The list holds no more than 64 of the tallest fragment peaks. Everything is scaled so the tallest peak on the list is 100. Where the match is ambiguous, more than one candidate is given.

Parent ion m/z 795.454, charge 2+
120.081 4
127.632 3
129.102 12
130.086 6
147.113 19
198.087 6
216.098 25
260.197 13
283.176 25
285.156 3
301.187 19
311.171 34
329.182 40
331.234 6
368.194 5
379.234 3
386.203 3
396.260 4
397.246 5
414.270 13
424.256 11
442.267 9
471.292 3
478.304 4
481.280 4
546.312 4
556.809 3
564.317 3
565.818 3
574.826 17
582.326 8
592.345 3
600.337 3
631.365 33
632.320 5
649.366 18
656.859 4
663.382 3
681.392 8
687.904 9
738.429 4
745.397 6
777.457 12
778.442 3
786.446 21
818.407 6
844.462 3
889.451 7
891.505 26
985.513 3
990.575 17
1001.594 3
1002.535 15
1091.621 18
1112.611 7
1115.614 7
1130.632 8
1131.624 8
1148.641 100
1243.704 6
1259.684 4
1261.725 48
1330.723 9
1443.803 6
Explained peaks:
147.113 y1
260.197 y2
331.234 y3
478.304 y4
592.345 y5
649.366 y6
777.457 y7
891.505 y8
990.575 y9
1091.621 y10
546.312 y10++
1148.641 y11
574.826 y11++
1261.725 y12
631.365 y12++
687.904 y13++
738.429 y14++
216.098 b3
329.182 b4
442.267 b5
600.337 b7
1112.611 b12
556.809 b12++
1259.684 b13
1330.723 b14
1443.803 b15
129.102 y1-H2O
130.086 y1-NH3
1130.632 y11-H2O
1131.624 y11-NH3
565.818 y11-H2O++
1243.704 y12-H2O
198.087 b3-H2O
311.171 b4-H2O
424.256 b5-H2O
481.280 b6-H2O
582.326 b7-H2O
681.392 b8-H2O
656.859 b14-H2O++
301.187 a4
414.270 a5
786.446 p-H2O++
120.081 immonium F
Candidate: GGTILGTVNKGNFAIK, very high, 99%
Monoisotopic mass: 1588.8937 Da | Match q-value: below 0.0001 | Measured neutral mass: 1588.893 Da | Stretches of unproven order: none

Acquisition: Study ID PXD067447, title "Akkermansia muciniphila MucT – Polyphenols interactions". Taxonomy: Akkermansia muciniphila ATCC BAA-835. Sample conditions: strain: MucT (ATCC BAA-835); material: cells; medium: basal medium; treatment: vehicle control; time: 21 h. Protease used: trypsin. The instrument was Orbitrap Exploris 480, and the fragmentation method was HCD.